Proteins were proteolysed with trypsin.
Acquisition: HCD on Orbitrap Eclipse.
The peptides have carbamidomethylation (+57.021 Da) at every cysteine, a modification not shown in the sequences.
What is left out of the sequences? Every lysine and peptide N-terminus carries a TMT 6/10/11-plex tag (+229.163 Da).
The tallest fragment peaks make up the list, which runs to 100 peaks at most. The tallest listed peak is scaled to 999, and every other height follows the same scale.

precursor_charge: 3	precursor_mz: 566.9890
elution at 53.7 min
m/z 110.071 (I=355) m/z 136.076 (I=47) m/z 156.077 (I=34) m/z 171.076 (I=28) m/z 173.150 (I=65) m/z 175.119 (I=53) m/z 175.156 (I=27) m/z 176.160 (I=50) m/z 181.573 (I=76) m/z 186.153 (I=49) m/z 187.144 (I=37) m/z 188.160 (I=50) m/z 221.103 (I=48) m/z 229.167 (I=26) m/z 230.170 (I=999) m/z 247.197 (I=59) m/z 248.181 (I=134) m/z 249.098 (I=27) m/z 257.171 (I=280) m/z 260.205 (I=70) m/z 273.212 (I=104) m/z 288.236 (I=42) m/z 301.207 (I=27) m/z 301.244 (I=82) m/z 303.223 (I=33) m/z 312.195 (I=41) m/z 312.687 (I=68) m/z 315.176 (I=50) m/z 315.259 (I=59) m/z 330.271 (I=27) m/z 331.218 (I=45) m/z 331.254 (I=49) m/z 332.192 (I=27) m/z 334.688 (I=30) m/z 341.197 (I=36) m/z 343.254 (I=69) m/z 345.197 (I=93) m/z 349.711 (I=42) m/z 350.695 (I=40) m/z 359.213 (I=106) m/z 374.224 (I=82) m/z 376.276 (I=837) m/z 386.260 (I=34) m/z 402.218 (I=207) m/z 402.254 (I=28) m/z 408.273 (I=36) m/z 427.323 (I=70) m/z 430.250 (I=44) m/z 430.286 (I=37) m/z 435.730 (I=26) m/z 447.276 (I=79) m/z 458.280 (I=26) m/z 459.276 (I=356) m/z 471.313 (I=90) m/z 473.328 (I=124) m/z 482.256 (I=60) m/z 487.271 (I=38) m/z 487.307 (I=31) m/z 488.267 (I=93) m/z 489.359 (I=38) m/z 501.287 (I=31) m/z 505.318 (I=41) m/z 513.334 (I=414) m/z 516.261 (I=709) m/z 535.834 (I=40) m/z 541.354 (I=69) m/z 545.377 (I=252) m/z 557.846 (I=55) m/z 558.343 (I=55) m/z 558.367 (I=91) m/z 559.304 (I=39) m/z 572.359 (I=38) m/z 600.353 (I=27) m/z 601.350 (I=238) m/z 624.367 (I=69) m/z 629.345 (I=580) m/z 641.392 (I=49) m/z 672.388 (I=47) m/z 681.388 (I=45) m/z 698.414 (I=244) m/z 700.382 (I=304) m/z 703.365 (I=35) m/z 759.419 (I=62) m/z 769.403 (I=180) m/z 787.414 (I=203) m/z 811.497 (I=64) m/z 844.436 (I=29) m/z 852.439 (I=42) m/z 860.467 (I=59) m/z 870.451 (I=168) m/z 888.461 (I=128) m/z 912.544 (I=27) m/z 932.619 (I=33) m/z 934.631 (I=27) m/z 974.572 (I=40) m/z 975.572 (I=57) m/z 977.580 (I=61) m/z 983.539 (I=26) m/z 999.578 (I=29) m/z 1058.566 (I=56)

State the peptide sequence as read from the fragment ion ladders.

Precursor neutral mass is 1697.945 Da (m/z 566.9890, charge state 3+).

Here is the y series, read from the C-terminus and starting from water plus a proton (19.018):
y1 376.276: +357.258 = K(+229.16)
y2 513.334: +137.058 = H
y3 641.392: +128.058 = Q
y4 698.414: +57.022 = G
y5 811.497: +113.083 = L/I
y6 912.544: +101.047 = T
y7 999.578: +87.034 = S
The last y ion falls 699.37 short of MH+, which corresponds to a stretch that the mass alone does not identify

b-ion series, N-terminus onward, starting at 1.007 (a proton):
b1 345.197: +344.190 = D with the terminal +229.16
b2 402.218: +57.021 = G
b3 516.261: +114.043 = N
b4 629.345: +113.084 = L/I
b5 700.382: +71.037 = A
b6 787.414: +87.032 = S
b7 888.461: +101.047 = T
b9 1058.566: +170.105 = a mass that would fit A + V, or G + L/I
From the end of the b ladder to the whole peptide (MH+, less water): 622.38 = a stretch that the mass alone does not identify

For the matched peptide, DGNLASTLGQHK, the calculated mass is 1697.947 Da. The mass differences alone cannot distinguish L from I.

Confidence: 0.99
Ions assigned: 110.071 imm H | 230.170 intact tag | 257.171 y2++ | 312.687 y3-NH3++ | 341.197 y4-NH3++ | 345.197 b1 | 349.711 y4++ | 374.224 a2 | 376.276 y1 | 402.218 b2 | 488.267 a3 | 513.334 y2 | 516.261 b3 | 601.350 a4 | 624.367 y3-NH3 | 629.345 b4 | 641.392 y3 | 672.388 a5 | 681.388 y4-NH3 | 698.414 y4 | 700.382 b5 | 759.419 a6 | 769.403 b6-H2O | 787.414 b6 | 811.497 y5 | 860.467 a7 | 870.451 b7-H2O | 888.461 b7 | 912.544 y6 | 983.539 b8-H2O | 999.578 y7 | 1058.566 b9